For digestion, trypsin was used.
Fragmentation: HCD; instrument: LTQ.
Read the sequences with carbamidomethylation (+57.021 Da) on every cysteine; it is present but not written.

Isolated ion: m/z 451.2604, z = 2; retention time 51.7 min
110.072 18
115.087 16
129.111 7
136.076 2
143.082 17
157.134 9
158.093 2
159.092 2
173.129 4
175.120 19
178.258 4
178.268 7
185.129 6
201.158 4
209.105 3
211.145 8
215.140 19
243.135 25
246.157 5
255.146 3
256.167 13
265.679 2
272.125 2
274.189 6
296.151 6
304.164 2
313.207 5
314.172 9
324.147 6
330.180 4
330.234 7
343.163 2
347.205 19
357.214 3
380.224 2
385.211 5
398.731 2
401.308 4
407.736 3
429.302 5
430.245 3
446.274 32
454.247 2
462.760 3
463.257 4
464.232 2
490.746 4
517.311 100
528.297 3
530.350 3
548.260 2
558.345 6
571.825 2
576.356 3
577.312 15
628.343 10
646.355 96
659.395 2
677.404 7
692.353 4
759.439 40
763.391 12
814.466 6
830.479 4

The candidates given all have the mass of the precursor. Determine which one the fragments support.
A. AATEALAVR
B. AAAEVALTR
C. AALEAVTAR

Option C: AALEAVTAR.

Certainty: very strong
Matched peaks:
mz,ion
175.120,y(1)+
246.157,y(2)+
347.205,y(3)+
446.274,y(4)+
517.311,y(5)+
646.355,y(6)+
759.439,y(7)+
380.224,y(7)++
830.479,y(8)+
143.082,b(2)+
256.167,b(3)+
385.211,b(4)+
158.093,y(1)-NH3+
330.180,y(3)-NH3+
628.343,y(6)-H2O+
115.087,a(2)+
357.214,a(4)+
157.134,internal AL-CO
185.129,internal AL
215.140,internal LE-CO
243.135,internal LE
314.172,internal ALE